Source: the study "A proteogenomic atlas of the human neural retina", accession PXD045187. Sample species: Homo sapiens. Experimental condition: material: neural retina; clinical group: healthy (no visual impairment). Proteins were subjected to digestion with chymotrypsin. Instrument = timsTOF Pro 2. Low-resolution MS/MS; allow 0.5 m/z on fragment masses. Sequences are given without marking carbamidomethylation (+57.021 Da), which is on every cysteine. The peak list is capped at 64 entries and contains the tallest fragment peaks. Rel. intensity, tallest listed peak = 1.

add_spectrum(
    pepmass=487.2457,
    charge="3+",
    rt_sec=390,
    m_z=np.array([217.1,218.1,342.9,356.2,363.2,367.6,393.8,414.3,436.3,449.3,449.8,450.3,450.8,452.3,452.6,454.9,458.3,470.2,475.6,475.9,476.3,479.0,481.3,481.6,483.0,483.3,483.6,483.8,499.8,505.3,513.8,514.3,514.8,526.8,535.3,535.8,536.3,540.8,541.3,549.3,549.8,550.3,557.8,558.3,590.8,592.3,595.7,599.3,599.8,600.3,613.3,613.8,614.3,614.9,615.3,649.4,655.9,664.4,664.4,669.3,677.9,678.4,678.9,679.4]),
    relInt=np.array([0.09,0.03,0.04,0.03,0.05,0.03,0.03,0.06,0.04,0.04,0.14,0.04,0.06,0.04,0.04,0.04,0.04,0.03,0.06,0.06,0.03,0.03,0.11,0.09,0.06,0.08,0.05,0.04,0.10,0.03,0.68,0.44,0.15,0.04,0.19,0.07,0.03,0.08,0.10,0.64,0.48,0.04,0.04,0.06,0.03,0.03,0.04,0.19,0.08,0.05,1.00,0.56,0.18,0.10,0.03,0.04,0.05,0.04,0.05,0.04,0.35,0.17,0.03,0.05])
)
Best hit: RRTGQEVAQAQES (prob. 99%)
Elemental formula: C57H98N22O23 | Theoretical neutral mass: 1458.7175 Da | Precursor error: -1.5 ppm | Explained intensity: 42% | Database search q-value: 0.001 | Source protein: Protein FAM107B (FAM107B, Q9H098) | Location: 119-131 | Residues the ladder does not order: R1-Q5, E6-A8
Ion assignments: y(2)-H2O at 217.1 | y(3) at 363.2 | b(8)(2+) at 449.8 | prec-H2O(3+) at 481.3 | b(9)(2+) at 513.8 | b(10)(2+) at 549.3 | b(5) at 599.3 | b(11)(2+) at 613.3 | b(12)(2+) at 677.9